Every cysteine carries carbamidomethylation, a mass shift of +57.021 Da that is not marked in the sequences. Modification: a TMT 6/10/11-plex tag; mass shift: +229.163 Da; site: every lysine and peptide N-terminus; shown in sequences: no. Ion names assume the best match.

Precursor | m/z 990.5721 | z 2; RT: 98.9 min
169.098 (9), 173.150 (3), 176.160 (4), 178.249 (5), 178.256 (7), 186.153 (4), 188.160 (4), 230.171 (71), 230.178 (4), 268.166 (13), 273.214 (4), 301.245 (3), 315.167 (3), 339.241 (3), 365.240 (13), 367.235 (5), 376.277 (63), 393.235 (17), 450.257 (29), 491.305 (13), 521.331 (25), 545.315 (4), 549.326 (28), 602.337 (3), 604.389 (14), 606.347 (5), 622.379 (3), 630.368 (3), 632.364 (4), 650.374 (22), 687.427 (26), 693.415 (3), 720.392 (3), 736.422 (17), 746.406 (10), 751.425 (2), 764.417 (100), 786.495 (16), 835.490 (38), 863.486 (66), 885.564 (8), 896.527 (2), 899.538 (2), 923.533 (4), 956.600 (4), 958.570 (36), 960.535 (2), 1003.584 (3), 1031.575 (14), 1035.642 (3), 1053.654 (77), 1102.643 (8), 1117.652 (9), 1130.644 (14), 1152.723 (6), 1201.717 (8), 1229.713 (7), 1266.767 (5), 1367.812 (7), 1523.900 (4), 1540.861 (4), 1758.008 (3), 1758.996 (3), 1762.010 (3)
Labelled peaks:
376.28  y1 +K
491.31  y2 +D
604.39  y3 +L
751.43  y4 +M(ox)
1117.65  y8
393.24  b1 +Y
450.26  b2 +G
549.33  b3 +V
650.37  b4 +T
764.42  b5 +N
863.49  b6 +V
960.54  b7 +P
1031.58  b8 +A
1130.64  b9 +V
1229.71  b10 +V
687.43  y4-CH4SO
786.50  y5-CH4SO
885.56  y6-CH4SO
956.60  y7-CH4SO
1053.65  y8-CH4SO
1152.72  y9-CH4SO
1266.77  y10-CH4SO
1367.81  y11-CH4SO
1523.90  y13-CH4SO
632.36  b4-H2O
746.41  b5-H2O
1540.86  b13-CH4SO
365.24  a1
521.33  a3
622.38  a4
736.42  a5
835.49  a6
1003.58  a8
1102.64  a9
1201.72  a10
958.57  precursor-CH4SO^2
169.10  int(PA)
268.17  int(VPA)
315.17  int(VTN)
367.24  int(VPAV)
230.17  tag ion
Best candidate: YGVTNVPAVVM(ox)LDK
P(correct): 0.99
Molecular formula: C84[13C]8H152N18[15N]2O25S; Mass error: +6.5 ppm; Share of listed intensity explained: 91%; Backbone bonds with an ion: 13 of 13; Protein: FAD-dependent pyridine nucleotide-disulphide oxidoreductase (Dhaf_0851, B8FX28); Taxon: Desulfitobacterium hafniense; Order not shown by the fragments: none

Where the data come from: The sample analysed here came from Desulfitobacterium hafniense DCB-2. Peptides were generated by digestion with trypsin. Instrument: Orbitrap Fusion Lumos (fragmentation by HCD).